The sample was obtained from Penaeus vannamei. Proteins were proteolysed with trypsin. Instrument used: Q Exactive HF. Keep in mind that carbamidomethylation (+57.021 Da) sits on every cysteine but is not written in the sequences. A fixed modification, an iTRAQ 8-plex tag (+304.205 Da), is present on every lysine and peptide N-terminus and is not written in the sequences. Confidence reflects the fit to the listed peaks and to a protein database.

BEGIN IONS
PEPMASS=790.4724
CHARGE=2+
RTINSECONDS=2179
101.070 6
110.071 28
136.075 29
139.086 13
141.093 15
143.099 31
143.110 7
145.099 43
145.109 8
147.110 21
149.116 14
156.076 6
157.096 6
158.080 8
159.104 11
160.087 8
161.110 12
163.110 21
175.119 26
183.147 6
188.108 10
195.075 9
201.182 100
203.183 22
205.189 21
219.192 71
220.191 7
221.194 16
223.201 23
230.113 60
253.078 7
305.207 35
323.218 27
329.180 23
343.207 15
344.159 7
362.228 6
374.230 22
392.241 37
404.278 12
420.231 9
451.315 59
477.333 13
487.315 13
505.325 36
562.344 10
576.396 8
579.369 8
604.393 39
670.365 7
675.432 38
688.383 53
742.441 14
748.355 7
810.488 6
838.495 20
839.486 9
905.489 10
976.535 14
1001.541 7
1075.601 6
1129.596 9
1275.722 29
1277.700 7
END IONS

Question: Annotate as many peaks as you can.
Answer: 451.315 -> y1 +K, 579.369 -> y2 +Q, 742.441 -> y3 +Y, 905.489 -> y4 +Y, 976.535 -> y5 +A, 1075.601 -> y6 +V, 392.241 -> b1 +S, 505.325 -> b2 +L, 604.393 -> b3 +V, 675.432 -> b4 +A, 838.495 -> b5 +Y, 1001.541 -> b6 +Y, 1129.596 -> b7 +Q, 562.344 -> y2-NH3, 487.315 -> b2-H2O, 477.333 -> a2, 576.396 -> a3, 101.070 -> immonium Q, 136.075 -> immonium Y

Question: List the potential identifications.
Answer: SLVAYYQK
Confidence: 99%
Other contenders: n/a